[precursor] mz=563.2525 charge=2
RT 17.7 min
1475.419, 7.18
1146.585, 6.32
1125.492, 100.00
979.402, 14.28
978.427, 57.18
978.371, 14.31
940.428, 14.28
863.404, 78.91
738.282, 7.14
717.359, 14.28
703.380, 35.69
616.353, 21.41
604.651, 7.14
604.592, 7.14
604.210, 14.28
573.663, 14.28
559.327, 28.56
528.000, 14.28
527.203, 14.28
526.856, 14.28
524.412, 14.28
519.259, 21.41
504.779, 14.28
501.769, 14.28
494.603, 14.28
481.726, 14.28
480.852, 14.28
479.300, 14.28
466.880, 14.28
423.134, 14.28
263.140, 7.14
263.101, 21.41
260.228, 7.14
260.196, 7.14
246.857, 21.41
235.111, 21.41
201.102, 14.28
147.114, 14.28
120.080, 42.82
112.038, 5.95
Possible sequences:
  FDC[Carbamidomethyl]SNNQLK - 99%
Mods: carbamidomethylation on C3
Monoisotopic mass: 1124.4921 Da
Error: -1.4 ppm
Protein's organism: Actinidia chinensis
Observed mass: 1124.490 Da
Stretches of unproven order: N5-Q7
Fragment annotation: 863.404: y7; 978.427: y8; 120.080: imm F; 703.380: y6; 235.111: a2; 263.101: b2; 616.353: y5; 147.114: y1; 423.134: b3; 979.402: b8; 260.196: y2

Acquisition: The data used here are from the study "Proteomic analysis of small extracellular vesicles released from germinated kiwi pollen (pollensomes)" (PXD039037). Organism(s): Actinidia chinensis. Recorded for this sample: material: extracellular vesicles from pollen; treatment: germinated pollen; medium: germination medium (10% sucrose, boric acid, calcium nitrate). Protease: trypsin. Instrument = TripleTOF 6600.